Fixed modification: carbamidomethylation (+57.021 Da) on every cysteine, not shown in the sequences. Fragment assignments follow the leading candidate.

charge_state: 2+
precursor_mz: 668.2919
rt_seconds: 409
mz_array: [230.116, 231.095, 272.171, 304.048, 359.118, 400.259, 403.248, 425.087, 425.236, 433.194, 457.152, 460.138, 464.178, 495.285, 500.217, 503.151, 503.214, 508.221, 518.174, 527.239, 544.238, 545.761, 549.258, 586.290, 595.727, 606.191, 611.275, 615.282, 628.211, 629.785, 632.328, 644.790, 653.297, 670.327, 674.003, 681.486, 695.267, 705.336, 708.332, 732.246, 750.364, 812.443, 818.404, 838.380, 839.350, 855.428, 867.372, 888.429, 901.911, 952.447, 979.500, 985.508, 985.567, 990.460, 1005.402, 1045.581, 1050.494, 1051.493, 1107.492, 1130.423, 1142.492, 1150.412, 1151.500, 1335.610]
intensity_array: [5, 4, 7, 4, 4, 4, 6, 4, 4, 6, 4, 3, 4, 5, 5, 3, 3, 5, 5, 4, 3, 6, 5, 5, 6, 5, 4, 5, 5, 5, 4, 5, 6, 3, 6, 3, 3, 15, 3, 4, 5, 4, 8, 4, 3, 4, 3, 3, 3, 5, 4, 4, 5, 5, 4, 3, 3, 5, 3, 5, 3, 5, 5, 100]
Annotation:
* 705.336 = y6
* 818.404 = y7 +I
* 990.460 = y9 +DG
* 231.095 = b2 +TE
* 518.174 = b5 +DDG
* 544.238 = y10-H2O^2+
Match: TEDDGIACVAER
How sure: probable
PTMs: only the fixed ones; Formula: C52H86N16O23S; Theoretical neutral mass: 1334.5772 Da; Precursor error: -6.0 ppm; Explained intensity: 11%; Bonds covered: 4 of 11; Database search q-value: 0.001; Protein: Ciliary microtubule inner protein 6 (Cimip6, Q5SPV6); Protein positions: 12-23; Taxon: Mus musculus; Precursor neutral mass: 1334.569 Da; Order taken from the database: T1-E2, D4-G5, A7-R12

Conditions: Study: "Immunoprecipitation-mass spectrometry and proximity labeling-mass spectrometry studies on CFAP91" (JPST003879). Sample species: Mus musculus. The study asks which proteins interact with or lie close to the radial spoke 3 protein CFAP91 in mouse testis and sperm. Testis lysates from wild-type mice and from Cfap91 knockout mice rescued with a CFAP91-BioID2-3xFLAG transgene were immunoprecipitated with anti-FLAG. Sperm from the same genotypes were biotin-labelled and streptavidin pull-downs were analysed by LC-MS/MS. Sample details: method: nanoLC-MS/MS, timsTOF Pro. Digested with trypsin.